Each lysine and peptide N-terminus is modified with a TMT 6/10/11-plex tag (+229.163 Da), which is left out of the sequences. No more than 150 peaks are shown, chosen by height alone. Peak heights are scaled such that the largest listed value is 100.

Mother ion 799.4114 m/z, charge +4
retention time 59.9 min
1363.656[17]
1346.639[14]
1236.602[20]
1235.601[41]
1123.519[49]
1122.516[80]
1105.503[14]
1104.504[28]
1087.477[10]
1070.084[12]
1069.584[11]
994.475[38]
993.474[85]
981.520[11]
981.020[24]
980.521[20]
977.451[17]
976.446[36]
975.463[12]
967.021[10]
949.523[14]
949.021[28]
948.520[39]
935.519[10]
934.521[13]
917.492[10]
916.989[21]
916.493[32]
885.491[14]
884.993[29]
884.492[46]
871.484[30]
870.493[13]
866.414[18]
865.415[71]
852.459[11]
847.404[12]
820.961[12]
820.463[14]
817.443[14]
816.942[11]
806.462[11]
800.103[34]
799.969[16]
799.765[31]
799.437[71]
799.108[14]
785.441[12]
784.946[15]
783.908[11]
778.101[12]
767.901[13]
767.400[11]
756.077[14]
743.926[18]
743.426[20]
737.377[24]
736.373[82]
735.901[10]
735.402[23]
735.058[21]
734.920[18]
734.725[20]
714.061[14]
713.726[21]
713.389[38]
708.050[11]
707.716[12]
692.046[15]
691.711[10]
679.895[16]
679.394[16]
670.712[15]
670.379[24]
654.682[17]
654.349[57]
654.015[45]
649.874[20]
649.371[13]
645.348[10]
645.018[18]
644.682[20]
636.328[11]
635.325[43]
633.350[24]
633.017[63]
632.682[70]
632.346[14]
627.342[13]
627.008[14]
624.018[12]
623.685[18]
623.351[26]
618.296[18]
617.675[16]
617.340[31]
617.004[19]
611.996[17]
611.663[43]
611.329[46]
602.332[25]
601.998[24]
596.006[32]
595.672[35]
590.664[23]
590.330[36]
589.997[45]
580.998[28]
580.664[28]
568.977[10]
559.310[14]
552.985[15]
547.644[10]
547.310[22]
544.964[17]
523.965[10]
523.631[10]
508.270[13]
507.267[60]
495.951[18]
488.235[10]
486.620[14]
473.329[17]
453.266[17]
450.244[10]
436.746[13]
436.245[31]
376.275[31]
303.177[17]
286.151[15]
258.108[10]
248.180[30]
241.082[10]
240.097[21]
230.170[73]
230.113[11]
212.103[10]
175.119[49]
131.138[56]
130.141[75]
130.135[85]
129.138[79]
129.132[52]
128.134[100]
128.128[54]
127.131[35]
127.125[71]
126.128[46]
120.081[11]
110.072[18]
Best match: RLQEDKEQM[Oxidation]AQQLEQETQGFQR
Confidence: high, 99%
Modifications: oxidation on M9 | Elemental formula: C128[13C]8H222N38[15N]2O46S | Calculated mass: 3193.6192 Da | Share of listed intensity explained: 59% | Bonds covered: 16 of 21 | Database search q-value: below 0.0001 | Protein match: Plectin (PLEC, A0A9L0RSR0)
Peak annotations: y_1 = 175.119, y_2 = 303.177, y_3 = 450.244, y_4 = 507.267, y_5 = 635.325, y_6 = 736.373, y_7 = 865.415, y_8 = 993.474, y_9 = 1122.516, y_10 = 1235.601, y_11 = 1363.656, b_5 = 871.484, b_5++ = 436.245, b_7++ = 679.394, b_7+++ = 453.266, b_8++ = 743.426, b_8+++ = 495.951, b_9++ = 816.942, b_9+++ = 544.964, b_10++ = 852.459, b_11++ = 916.493, b_11+++ = 611.329, b_12++ = 980.521, b_12+++ = 654.015, b_13+++ = 691.711, b_14+++ = 734.725, y_2-NH3 = 286.151, y_7-H2O = 847.404, y_8-H2O = 975.463, y_8-NH3 = 976.446, y_8-H2O++ = 488.235, y_9-H2O = 1104.504, y_11-NH3 = 1346.639, internal TQ-H2O = 212.103, internal TQ = 230.113, internal QE-H2O = 240.097, internal QE = 258.108, internal EDK = 602.332, imm(F) = 120.081, tag ion = 230.170, tag reporter = 126.128, tag reporter = 127.125, tag reporter = 127.131, tag reporter = 128.128, tag reporter = 128.134, tag reporter = 129.132, tag reporter = 129.138, tag reporter = 130.135, tag reporter = 130.141, tag reporter = 131.138, b_5++ iso1 = 436.746, y_4 iso1 = 508.270, b_11+++ iso1 = 611.663, b_11+++ iso2 = 611.996, y_5 iso1 = 636.328, b_12+++ iso1 = 654.349, b_12+++ iso2 = 654.682, b_7++ iso1 = 679.895, b_13+++ iso1 = 692.046, b_14+++ iso1 = 735.058, y_6 iso1 = 737.377, b_8++ iso1 = 743.926, b_9++ iso1 = 817.443, y_7 iso1 = 866.414, b_11++ iso1 = 916.989, b_11++ iso2 = 917.492, y_8-NH3 iso1 = 977.451, b_12++ iso1 = 981.020, b_12++ iso2 = 981.520, y_8 iso1 = 994.475, y_9-H2O iso1 = 1105.503, y_9 iso1 = 1123.519, y_10 iso1 = 1236.602

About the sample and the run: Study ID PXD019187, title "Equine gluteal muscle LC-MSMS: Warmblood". Taxonomy: Equus caballus. The study asks which molecular changes drive myofibrillar myopathy (MFM) in Warmblood horses. Gluteus medius biopsies from 5 MFM and 4 control Warmblood horses were profiled by TMT10 quantitative proteomics alongside a separate mRNA-seq dataset. Sample conditions: strain: Warmblood; material: gluteus medius muscle; mixed groups: myofibrillar myopathy and control horses in one TMT10 set; extract: RIPA buffer protein extract, tryptic peptides. The peptides come from proteins digested with trypsin. Note that the instrument was Q Exactive HF.